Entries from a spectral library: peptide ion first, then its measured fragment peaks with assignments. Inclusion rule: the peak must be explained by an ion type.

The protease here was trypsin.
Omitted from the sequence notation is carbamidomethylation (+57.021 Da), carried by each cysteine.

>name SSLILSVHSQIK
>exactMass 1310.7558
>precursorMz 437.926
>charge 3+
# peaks
101.071/19 (Q immonium)|110.071/62 (H immonium)|129.102/100 (y1-H2O+)|130.086/45 (y1-NH3+)|147.076/90 (a2+)|147.113/63 (y1+)|
175.071/46 (b2+)|260.197/19 (y2+)|270.145/18 (b3-H2O+)|475.288/41 (y4+)|612.341/46 (y5+)|798.447/76 (y7+)|
911.527/31 (y8+)
$$$$
ID confidence: 99%